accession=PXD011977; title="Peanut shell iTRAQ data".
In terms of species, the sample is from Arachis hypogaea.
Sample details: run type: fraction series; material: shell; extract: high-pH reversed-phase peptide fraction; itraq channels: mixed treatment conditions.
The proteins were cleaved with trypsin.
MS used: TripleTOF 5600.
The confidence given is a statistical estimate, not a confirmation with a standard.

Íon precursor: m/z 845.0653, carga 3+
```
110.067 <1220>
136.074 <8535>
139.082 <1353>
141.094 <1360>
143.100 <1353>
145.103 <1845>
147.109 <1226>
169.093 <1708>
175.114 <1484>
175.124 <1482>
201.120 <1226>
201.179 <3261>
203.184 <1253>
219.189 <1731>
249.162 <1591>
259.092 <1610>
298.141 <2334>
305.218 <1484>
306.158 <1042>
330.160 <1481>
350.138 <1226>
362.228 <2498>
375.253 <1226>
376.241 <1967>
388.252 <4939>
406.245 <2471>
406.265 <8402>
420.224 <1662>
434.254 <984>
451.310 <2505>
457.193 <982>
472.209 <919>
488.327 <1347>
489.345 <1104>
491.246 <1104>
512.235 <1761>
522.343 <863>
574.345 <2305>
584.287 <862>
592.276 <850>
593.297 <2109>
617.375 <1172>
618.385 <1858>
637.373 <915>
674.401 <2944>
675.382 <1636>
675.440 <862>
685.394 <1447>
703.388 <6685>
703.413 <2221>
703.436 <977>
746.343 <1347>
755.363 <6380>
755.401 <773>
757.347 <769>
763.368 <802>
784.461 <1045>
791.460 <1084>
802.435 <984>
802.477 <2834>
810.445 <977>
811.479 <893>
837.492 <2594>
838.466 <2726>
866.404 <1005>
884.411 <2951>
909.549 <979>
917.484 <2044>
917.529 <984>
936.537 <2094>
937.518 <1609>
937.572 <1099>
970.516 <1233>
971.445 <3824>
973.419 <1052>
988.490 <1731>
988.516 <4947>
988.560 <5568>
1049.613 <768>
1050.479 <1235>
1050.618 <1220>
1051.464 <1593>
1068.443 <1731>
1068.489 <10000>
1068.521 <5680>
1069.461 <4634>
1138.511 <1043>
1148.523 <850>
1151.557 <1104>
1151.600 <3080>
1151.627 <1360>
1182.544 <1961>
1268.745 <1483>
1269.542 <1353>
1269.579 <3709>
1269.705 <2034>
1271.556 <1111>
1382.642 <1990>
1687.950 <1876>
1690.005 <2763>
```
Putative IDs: {"(itraq8)-TPAEVN(deam)AYLSNPSEYTNAMR": "very strong"}
Modifications: an iTRAQ 8-plex tag on the N-terminus and deamidation on N6
Calculated monoisotopic mass: 2532.2109 Da
Ions assigned: 136.074: imm Y, 298.141: int PAE, 306.158: y2, 350.138: int N(deam)AY, 406.265: b1, 491.246: y4, 512.235: int PAEVN(deam), 574.345: b3, 592.276: y5, 685.394: b4-H2O, 703.388: b4, 755.363: y6, 784.461: b5-H2O, 802.477: b5, 917.484: b6, 970.516: b7-H2O, 971.445: y17-H2O++, 988.516: b7, 1050.479: y9-H2O, 1051.464: y9-NH3, 1068.489: y9, 1151.600: b8, 1182.544: y10, 1269.542: y11, 1382.642: y12